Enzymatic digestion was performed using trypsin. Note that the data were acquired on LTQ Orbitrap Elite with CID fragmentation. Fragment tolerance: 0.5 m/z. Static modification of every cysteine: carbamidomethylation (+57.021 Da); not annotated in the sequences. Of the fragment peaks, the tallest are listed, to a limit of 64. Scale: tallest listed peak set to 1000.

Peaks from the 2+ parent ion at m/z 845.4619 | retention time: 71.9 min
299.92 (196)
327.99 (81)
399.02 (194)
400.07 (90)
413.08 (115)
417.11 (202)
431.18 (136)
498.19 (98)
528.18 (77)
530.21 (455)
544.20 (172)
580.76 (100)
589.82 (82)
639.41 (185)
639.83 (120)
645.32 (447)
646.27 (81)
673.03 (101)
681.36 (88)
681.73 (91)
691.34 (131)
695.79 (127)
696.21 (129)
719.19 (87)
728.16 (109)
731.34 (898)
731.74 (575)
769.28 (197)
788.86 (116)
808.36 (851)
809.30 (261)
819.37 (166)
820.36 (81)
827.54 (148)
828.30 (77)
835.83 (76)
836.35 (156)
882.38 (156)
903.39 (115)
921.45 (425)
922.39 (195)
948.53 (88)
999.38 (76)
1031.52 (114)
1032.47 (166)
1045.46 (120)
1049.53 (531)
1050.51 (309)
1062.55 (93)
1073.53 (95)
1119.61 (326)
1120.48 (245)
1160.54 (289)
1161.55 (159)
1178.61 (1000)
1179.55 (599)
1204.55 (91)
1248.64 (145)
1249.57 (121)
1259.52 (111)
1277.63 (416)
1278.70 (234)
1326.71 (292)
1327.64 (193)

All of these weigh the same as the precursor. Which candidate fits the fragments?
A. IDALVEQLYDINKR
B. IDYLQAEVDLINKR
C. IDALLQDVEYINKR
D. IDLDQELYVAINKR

Candidate A. b and y ions matched to peaks: 19 for A, 5 for B, 12 for C and 6 for D.

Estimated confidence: almost certain
Explained peaks: 1178.61 y9, 731.34 y12^2, 808.36 y6, 1179.55 y9+i, 1049.53 y8, 530.21 y4, 645.32 y5, 921.45 y7, 1277.63 y10, 1050.51 y8+i, 1160.54 b10, 809.30 y6+i, 1278.70 y10+i, 417.11 y3, 769.28 b7, 922.39 y7+i, 639.41 y10^2, 1032.47 y8-NH3, 882.38 b8, 836.35 precursor-H2O^2, 695.79 y11^2, 1045.46 b9, 788.86 y13^2, 413.08 b4, 1031.52 y8-H2O, 589.82 y9^2, 646.27 y5+i